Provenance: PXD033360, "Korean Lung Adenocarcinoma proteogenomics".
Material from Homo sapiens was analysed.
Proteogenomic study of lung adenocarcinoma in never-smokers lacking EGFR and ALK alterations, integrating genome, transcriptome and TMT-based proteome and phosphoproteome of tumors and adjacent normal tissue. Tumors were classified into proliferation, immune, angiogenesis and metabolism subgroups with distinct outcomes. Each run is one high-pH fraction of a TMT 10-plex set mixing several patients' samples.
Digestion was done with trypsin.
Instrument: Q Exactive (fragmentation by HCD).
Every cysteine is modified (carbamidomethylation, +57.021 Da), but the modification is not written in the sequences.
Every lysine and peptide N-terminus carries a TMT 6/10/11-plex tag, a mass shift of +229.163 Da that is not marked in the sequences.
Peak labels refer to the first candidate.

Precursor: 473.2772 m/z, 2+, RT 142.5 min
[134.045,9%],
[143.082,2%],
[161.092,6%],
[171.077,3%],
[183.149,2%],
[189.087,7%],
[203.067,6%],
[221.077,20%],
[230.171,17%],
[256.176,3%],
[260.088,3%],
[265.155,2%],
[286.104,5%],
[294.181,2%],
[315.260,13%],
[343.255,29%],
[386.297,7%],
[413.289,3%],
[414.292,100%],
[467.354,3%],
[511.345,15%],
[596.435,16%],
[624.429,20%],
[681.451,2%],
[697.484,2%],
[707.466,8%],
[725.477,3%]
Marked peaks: 414.292 b2, 343.255 b1, 221.077 y2, 624.429 b4, 230.171 cleaved tag, 596.435 a4, 511.345 b3, 315.260 a1, 134.045 y1, 707.466 b5-H2O, 189.087 int TS, 386.297 a2, 203.067 y2-H2O, 161.092 int TS-CO, 171.077 int TS-H2O, 725.477 b5, 697.484 a5
Best hit: LAPITSD
Certainty: 99%
Alternative assignments: none
PTMs: only the fixed ones; Monoisotopic mass: 944.5382 Da; Precursor error: +1.8 ppm; Matched intensity: 91%; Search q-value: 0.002; Taxon: Homo sapiens; Neutral mass: 944.540 Da; Cleavage: one end was not made by the enzyme